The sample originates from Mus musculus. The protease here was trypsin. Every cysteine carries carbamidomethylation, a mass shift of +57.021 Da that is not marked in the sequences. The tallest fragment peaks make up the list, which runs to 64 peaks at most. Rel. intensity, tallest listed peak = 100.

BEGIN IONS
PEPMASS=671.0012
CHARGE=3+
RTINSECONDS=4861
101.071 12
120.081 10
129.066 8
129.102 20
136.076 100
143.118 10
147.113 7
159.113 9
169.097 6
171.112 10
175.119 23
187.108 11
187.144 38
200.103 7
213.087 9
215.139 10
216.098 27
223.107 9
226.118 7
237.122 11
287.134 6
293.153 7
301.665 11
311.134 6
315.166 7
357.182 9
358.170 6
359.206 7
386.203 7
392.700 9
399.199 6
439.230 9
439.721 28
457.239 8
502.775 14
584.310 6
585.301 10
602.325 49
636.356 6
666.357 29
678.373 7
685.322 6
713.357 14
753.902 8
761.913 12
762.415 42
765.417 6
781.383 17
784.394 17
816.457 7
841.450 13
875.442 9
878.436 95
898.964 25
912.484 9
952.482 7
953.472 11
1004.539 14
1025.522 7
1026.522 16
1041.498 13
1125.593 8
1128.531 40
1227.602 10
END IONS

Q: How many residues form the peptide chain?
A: Length: 19 residues.

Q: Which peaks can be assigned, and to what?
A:
mz,ion
101.071,imm Q
129.066,int(GA)
136.076,imm Y
143.118,int(AV-CO)
159.113,a2
169.097,b2-H2O
171.112,int(AV)
175.119,y1
187.108,b2
187.144,int(LT-CO)
200.103,int(AQ)
213.087,int(PD)
215.139,int(LT)
216.098,int(SGA)
226.118,b3-H2O
287.134,int(SGAA)
315.166,b4
386.203,b5
399.199,int(AAQQ)
439.230,y3
439.721,y7 2+
457.239,b6
585.301,b7
666.357,y5
713.357,b8
781.383,y6
784.394,b9
878.436,y7
952.482,b11-H2O
953.472,b11-NH3
1041.498,y8
1128.531,y9
1227.602,y10

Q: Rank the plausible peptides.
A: VSGAAAQQAVSYPDNLTYR - 0.99

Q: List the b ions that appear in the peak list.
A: b2, b4, b5, b6, b7, b8 and b9.

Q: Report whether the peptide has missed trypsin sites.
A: Missed cleavages: none.

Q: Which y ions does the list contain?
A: y1, y3, y5, y6, y7, y8, y9 and y10.